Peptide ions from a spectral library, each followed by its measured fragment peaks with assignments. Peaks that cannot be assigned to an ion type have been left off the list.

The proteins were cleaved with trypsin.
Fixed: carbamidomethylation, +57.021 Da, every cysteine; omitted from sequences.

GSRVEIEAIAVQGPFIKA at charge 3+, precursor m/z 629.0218
218.142:42 "y2"
529.279:29 "b5"
632.368:85 "y6"
743.391:57 "y14++"
760.437:29 "y7"
771.379:42 "b7"
842.450:100 "b8"
859.531:29 "y8"
913.485:43 "y9-NH3"
955.532:43 "b9"
1026.629:29 "y10-NH3"
1310.730:29 "b13"
Confidence in the match: near certain

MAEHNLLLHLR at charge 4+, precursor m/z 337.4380
104.050:24 "imm(M)"
175.116:59 "y1"
213.139:30 "y3++"
223.152:18 "internal LH-CO"
235.089:24 "b4++"
251.152:30 "internal LH"
288.193:65 "y2"
341.223:18 "internal NLL"
365.193:18 "internal HNL"
405.913:100 "y10+++"
425.262:59 "y3"
538.341:61 "y4"
539.351:3 "y4 M+1"
651.440:29 "y5"
764.523:24 "y6"
878.564:18 "y7"
Confidence in the match: near certain

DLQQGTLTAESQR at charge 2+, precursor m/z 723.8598
201.122:30 "a2"
229.114:20 "b2"
519.243:20 "y4"
590.296:50 "y5"
600.811:30 "y11-H2O++"
691.329:61 "y6"
715.336:30 "precursor-NH3++"
804.416:40 "y7"
905.478:40 "y8"
944.498:30 "y9-H2O"
962.483:90 "y9"
1090.557:100 "y10"
1201.573:30 "y11-NH3"
Confidence in the match: near certain